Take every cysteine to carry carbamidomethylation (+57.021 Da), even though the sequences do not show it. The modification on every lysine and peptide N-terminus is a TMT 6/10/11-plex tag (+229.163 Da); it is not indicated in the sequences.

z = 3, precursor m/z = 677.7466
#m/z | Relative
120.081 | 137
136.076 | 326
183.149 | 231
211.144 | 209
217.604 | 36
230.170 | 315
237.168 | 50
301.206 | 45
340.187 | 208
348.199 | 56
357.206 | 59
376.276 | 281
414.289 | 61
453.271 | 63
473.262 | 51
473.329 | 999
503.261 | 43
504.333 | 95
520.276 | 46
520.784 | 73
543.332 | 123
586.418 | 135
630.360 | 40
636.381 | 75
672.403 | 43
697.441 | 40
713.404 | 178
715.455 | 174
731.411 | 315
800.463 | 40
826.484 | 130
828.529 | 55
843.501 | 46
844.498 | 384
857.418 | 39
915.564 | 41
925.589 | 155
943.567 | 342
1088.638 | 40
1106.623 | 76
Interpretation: AIESTLVYPIELPK
Confidence: probable, 90%
Modifications: only the fixed ones | Formula: C90[13C]8H161N17[15N]2O26 | Calculated mass: 2030.2069 Da | Mass error: +5.4 ppm | Explained intensity: 86% | Source protein: Semaphorin 4C (LOC107049953, A0A8V0ZKQ5) | Residues: 698-711 | Neutral mass: 2030.218 Da | Order not fixed by the main ion series: none
Matched peaks: Y immonium (136.076) | int. PI-CO (183.149) | int. PI (211.144) | tag ion (230.170) | y2++ (237.168) | b1 (301.206) | int. PIE (340.187) | y1 (376.276) | b2 (414.289) | int. PIEL (453.271) | y2 (473.329) | b3 (543.332) | y3 (586.418) | b4 (630.360) | y4-H2O (697.441) | b5-H2O (713.404) | y4 (715.455) | b5 (731.411) | y12-H2O++ (800.463) | b6-H2O (826.484) | y5 (828.529) | b6 (844.498) | a7 (915.564) | y6 (925.589) | b7 (943.567) | y7 (1088.638) | b8 (1106.623)

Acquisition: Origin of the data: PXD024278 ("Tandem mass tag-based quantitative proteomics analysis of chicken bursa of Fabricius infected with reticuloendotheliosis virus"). Source species: Gallus gallus. The sample: strain: specific-pathogen-free chicken; material: bursa of Fabricius; fraction: 5. Proteins were digested with trypsin. The instrument was Q Exactive Plus, and the fragmentation method was HCD.